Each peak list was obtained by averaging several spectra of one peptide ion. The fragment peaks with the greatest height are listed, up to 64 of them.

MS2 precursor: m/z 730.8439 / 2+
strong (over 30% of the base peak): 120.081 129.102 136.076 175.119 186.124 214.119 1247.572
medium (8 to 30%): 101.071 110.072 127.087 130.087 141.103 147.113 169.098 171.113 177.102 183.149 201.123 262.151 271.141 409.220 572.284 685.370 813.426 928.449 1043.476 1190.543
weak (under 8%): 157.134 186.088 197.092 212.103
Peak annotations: 175.12 = y1, 262.15 = y2, 409.22 = y3, 572.28 = y4, 685.37 = y5, 813.43 = y6, 928.45 = y7, 1043.48 = y8, 1190.54 = y9, 1247.57 = y10, 214.12 = b2, 271.14 = b3, 197.09 = b2-NH3, 186.12 = a2, 101.07 = Imm-Q, 120.08 = Imm-F, 136.08 = Imm-Y
Best match: NVGFDDQLYFSR - almost certain, 99%
Modified residues: none | Elemental formula: C66H93N17O21 | Theoretical neutral mass: 1459.6732 Da | Matched intensity: 69% | Backbone bonds with an ion: 10 of 11 | From protein: Arabinose operon regulatory protein (araC, P0A9E0) | Protein's organism: Escherichia coli | Stretches of unproven order: N1-V2

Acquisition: Organism(s): Escherichia coli. Fragmentation by HCD.